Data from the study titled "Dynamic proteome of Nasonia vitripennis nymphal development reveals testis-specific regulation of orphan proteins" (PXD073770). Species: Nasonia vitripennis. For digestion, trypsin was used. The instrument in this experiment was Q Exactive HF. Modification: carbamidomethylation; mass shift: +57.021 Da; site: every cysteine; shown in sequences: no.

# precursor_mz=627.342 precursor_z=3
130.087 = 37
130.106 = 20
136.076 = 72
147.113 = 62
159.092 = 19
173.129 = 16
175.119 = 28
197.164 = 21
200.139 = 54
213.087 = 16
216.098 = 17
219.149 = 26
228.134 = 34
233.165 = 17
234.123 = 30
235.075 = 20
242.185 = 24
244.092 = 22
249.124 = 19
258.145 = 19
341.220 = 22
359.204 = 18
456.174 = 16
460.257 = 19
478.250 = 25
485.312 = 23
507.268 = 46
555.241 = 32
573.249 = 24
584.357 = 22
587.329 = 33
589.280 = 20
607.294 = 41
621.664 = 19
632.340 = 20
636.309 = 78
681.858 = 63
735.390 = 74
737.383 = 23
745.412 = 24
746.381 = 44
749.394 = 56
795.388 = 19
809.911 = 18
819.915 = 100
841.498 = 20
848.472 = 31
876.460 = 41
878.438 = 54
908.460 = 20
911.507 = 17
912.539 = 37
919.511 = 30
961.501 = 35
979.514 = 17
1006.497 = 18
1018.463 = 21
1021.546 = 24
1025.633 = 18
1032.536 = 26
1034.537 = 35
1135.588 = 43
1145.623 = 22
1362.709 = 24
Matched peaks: y1 147.113, y4 478.250, y5 607.294, y6 735.390, y7 848.472, y8 919.511, y8^2+ 460.257, y9 1034.537, y10 1135.588, y13 1362.709, y13^2+ 681.858, y14^2+ 746.381, y15^2+ 819.915, y16^2+ 876.460, b2 242.185, b6 632.340, b9 961.501, b10 1032.536, b11 1145.623, y1-NH3 130.087, y2-H2O 258.145, y5-H2O 589.280, y14-H2O^2+ 737.383, p-NH3^3+ 621.664, int(GGL) 228.134, int(EGG) 244.092
Best match: KLFEGGLTDAIKETTEK (confidence 0.99)
Calculated mass: 1878.9939 Da; Bonds covered: 13 of 16; Observed mass: 1879.004 Da